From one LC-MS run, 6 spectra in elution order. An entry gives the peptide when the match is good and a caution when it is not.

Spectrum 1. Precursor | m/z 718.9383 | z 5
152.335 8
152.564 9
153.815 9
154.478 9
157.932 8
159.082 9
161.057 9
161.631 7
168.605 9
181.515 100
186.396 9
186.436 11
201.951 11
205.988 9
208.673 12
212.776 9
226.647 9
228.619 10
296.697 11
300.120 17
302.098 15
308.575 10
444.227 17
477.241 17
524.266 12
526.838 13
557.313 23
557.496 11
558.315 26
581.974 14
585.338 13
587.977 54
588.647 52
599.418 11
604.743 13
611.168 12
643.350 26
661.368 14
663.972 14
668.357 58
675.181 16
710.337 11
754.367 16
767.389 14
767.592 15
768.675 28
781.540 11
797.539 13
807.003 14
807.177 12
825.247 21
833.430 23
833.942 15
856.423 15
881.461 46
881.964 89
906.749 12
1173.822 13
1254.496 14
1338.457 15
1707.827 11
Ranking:
1. MLAGALPSDPMEGEDGEEPESLPQFNVSYKPQK (confidence 0.60)
Labelled peaks: 444.227 [b5] | 557.313 [b6] | 587.977 [y15³⁺] | 668.357 [y11²⁺] | 856.423 [b9] | 881.461 [y15²⁺] | 881.964 [y15²⁺ M+1]

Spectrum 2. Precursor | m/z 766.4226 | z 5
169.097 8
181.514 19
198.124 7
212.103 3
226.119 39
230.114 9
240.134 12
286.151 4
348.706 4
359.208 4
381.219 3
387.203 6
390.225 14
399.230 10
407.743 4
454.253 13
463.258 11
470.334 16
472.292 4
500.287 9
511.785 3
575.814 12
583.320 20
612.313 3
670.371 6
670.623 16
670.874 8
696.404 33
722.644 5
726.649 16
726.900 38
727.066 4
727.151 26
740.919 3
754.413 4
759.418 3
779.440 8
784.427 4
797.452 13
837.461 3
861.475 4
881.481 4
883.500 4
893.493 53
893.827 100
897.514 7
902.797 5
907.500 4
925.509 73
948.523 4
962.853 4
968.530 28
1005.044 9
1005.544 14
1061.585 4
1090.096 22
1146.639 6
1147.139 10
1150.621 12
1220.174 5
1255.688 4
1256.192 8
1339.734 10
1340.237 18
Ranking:
1. ERPSLITQPQPAAFLGLNETALHFAAEKNNVPLLK (confidence 0.90)
Labelled peaks: 169.097 [int. PA] | 198.124 [int. QP-CO] | 212.103 [int. TQ-H2O] | 226.119 [int. QP] | 230.114 [int. TQ] | 240.134 [int. PAA] | 286.151 [b2] | 348.706 [b6²⁺] | 387.203 [int. PAAF] | 390.225 [b7-H2O²⁺] | 399.230 [b7²⁺] | 454.253 [b8-H2O²⁺] | 463.258 [b8²⁺] | 470.334 [y4] | 500.287 [int. PAAFL] | 511.785 [b9²⁺] | 575.814 [b10²⁺] | 583.320 [b5] | 612.313 [int. PQPAAF] | 670.371 [y18³⁺] | 696.404 [b6] | 727.066 [y20³⁺] | 740.919 [y13²⁺] | 779.440 [b7-H2O] | 797.452 [b7] | 837.461 [y23³⁺] | 883.500 [y16²⁺] | 893.493 [y25³⁺] | 893.827 [y25³⁺ M+1] | 897.514 [a8] | 907.500 [b8-H2O] | 925.509 [b8] | 968.530 [y27³⁺] | 1005.044 [y18²⁺] | 1005.544 [b9-NH3] | 1061.585 [y19²⁺] | 1090.096 [y20²⁺] | 1146.639 [y21²⁺] | 1147.139 [y21²⁺ M+1] | 1150.621 [b10] | 1220.174 [y22²⁺] | 1255.688 [y23²⁺] | 1256.192 [y23²⁺ M+1] | 1339.734 [y25²⁺] | 1340.237 [y25²⁺ M+1]

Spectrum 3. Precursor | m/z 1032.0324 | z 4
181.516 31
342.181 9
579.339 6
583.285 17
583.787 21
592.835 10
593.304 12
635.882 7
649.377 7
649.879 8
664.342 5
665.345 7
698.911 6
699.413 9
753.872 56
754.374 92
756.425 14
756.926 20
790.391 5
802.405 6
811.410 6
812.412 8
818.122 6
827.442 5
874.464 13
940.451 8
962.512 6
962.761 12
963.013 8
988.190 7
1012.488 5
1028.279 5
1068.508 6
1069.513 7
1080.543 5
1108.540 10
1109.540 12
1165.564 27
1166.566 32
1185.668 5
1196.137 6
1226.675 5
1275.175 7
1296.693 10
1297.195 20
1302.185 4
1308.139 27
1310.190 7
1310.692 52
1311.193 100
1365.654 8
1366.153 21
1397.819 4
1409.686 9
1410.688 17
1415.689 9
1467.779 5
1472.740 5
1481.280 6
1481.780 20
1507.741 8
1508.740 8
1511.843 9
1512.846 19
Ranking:
1. DSSLRKDVIGILVDPTTGRPPGDSAAPPFPGAEFAPYSAR (confidence 0.90)
Labelled peaks: 342.181 [int. PPF] | 583.285 [y11²⁺] | 583.787 [y11²⁺ M+1] | 592.835 [b11²⁺] | 593.304 [y5] | 649.377 [b12²⁺] | 649.879 [b12²⁺ M+1] | 664.342 [y6] | 698.911 [b13²⁺] | 699.413 [b13²⁺ M+1] | 753.872 [y14²⁺] | 754.374 [y14²⁺ M+1] | 756.425 [b14²⁺] | 756.926 [b14²⁺ M+1] | 802.405 [b7] | 811.410 [y7] | 940.451 [y8] | 1068.508 [y10] | 1069.513 [y10 M+1] | 1165.564 [y11] | 1166.566 [y11 M+1] | 1310.190 [b26²⁺] | 1409.686 [y13] | 1511.843 [b14]

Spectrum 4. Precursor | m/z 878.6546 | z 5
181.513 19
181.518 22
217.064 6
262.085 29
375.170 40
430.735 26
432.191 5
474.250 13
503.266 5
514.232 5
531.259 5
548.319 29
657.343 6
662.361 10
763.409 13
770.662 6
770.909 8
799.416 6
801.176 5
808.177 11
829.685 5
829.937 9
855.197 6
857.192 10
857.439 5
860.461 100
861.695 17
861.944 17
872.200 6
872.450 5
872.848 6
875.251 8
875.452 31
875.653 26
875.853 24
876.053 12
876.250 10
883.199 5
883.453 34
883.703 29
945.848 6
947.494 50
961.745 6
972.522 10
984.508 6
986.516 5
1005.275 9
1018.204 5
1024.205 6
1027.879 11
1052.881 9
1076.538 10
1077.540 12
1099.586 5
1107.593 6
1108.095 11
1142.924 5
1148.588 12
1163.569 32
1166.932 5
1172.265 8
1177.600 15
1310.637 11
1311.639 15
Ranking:
1. M(ox)NIGVSVIKPNDLEALQEALDKHSVTLFFSESPTNPYLR (confidence 0.90)
Labelled peaks: 262.085 [b2] | 375.170 [b3] | 430.735 [y7²⁺] | 432.191 [b4] | 474.250 [y8²⁺] | 503.266 [a5] | 514.232 [b5-NH3] | 531.259 [b5] | 548.319 [y4] | 662.361 [y5] | 763.409 [y6] | 799.416 [b15²⁺] | 860.461 [y7] | 875.251 [parent-NH3⁵⁺] | 875.452 [parent-NH3⁵⁺ M+1] | 875.653 [parent-NH3⁵⁺ M+2] | 875.853 [parent-NH3⁵⁺ M+3] | 947.494 [y8] | 984.508 [b18²⁺] | 1076.538 [y9] | 1077.540 [y9 M+1] | 1163.569 [y10] | 1310.637 [y11] | 1311.639 [y11 M+1]

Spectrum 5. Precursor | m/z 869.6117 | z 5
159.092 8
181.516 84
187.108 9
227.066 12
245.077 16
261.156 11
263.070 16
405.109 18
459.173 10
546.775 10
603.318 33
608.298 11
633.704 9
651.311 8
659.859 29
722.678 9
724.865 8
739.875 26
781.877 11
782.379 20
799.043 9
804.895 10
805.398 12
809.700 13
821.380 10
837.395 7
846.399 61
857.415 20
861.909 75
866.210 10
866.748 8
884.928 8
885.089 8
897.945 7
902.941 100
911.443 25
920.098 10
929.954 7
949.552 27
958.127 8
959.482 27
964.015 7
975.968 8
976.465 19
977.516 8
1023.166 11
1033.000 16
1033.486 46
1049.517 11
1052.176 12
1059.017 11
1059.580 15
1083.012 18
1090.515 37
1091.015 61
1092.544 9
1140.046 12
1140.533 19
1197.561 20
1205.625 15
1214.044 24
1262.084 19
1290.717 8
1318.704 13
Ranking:
1. APLAQGRPADDILC(cam)EDVEDVDM(ox)LLEDEMQGISDKNLANK (confidence 0.90)
Labelled peaks: 227.066 [int. ED-H2O] | 245.077 [int. ED] | 261.156 [y2] | 263.070 [int. DM(ox)] | 405.109 [int. C(cam)ED] | 459.173 [int. DVED] | 546.775 [b11²⁺] | 603.318 [b12²⁺] | 659.859 [b13²⁺] | 739.875 [b14²⁺] | 781.877 [y14²⁺] | 782.379 [y14²⁺ M+1] | 837.395 [y15-H2O²⁺] | 846.399 [y15²⁺] | 861.909 [b16²⁺] | 866.210 [parent-NH3⁵⁺] | 902.941 [y16²⁺] | 911.443 [b17²⁺] | 959.482 [y17²⁺] | 975.968 [b18²⁺] | 977.516 [b10] | 1033.000 [y18²⁺] | 1033.486 [b19²⁺] | 1059.580 [y10] | 1083.012 [b20²⁺] | 1090.515 [y19²⁺] | 1091.015 [y19²⁺ M+1] | 1092.544 [b11] | 1140.046 [y20²⁺] | 1140.533 [b21²⁺] | 1197.561 [y21²⁺] | 1205.625 [b12] | 1214.044 [b22²⁺] | 1262.084 [y22²⁺] | 1290.717 [a13] | 1318.704 [b13]

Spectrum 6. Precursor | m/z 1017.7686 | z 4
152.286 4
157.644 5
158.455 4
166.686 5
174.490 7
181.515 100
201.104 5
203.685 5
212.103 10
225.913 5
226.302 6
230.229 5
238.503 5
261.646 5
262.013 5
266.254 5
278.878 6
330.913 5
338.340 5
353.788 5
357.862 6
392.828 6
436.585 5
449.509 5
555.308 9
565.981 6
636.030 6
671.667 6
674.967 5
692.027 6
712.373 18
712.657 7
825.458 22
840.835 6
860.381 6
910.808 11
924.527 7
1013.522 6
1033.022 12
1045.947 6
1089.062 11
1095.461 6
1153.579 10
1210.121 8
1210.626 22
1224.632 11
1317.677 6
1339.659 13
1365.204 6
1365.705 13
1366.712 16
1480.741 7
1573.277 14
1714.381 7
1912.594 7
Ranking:
1. IGGRDAAALVNADDPNVLEIWNNVFIQFNREPDGSLK (confidence 0.90)
Labelled peaks: 555.308 [b12²⁺] | 712.373 [b8] | 825.458 [b9] | 924.527 [b10] | 1013.522 [parent-NH3⁴⁺] | 1089.062 [y18²⁺] | 1153.579 [y19²⁺] | 1224.632 [b13] | 1339.659 [b14] | 1365.204 [y23²⁺] | 1365.705 [y23²⁺ M+1] | 1714.381 [y30²⁺]

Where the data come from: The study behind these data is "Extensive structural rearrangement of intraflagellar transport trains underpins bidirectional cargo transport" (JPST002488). The specimen is from Chlamydomonas reinhardtii. Sample details: strain: CC-4422 (dhc1b-3, mt+); genotype: dhc1b-3 temperature-sensitive dynein-2 heavy chain mutant; material: cilia; treatment: 34 °C for 10 hours, in situ DSSO cross-linking; medium: Tris-acetate-phosphate (TAP); extract: DSSO cross-linked peptides, size exclusion chromatography fraction; fraction: SEC B2. Protease for the digest: trypsin. Spectra were acquired on Orbitrap Eclipse.